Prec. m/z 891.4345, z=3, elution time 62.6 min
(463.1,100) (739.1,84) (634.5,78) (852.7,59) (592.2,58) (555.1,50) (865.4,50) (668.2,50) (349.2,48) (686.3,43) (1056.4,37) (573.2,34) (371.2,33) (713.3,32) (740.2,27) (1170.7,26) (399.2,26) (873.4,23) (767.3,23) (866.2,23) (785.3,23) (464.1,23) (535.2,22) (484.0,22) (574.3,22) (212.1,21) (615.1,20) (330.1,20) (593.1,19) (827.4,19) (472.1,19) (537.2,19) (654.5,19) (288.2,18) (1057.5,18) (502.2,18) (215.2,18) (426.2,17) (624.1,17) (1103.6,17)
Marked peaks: y3 = 349.2 | y4 = 535.2 | y5 = 592.2 | y6 = 739.1 | y9 = 1056.4 | y11++ = 634.5 | y15++ = 865.4 | b3 = 288.2 | b5 = 502.2 | b6 = 573.2 | b7 = 686.3 | b8 = 785.3 | b10++ = 472.1 | b7-H2O = 668.2 | b8-H2O = 767.3 | b6-H2O or b12-H2O++ = 555.1 | y5 M+1 = 593.1 | y6 M+1 = 740.2 | y9 M+1 = 1057.5
Putative peptide: TGETLALVSAPSYDPNGFIFGWSDK [99%]
Monoisotopic mass: 2671.2806 Da
Share of listed intensity explained: 56%
Bonds covered: 12 of 24
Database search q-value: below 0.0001
Protein's organism: Bacillus subtilis
Precursor neutral mass: 2671.282 Da
Order not fixed by the main ion series: T1-E3, T4-L5, S9-A10, P11-D14, P15-N16, G17-I19, S23-K25

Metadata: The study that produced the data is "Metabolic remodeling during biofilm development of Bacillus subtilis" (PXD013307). Origin (species): Bacillus subtilis subsp. subtilis NCIB 3610 = ATCC 6051 = DSM 10. The sample: strain: NCIB 3610; material: pellicle biofilm cells; time: 32 h. Protein digestion was performed with trypsin. Fragmentation method: HCD. MS2 resolution: low (0.5 m/z tolerance).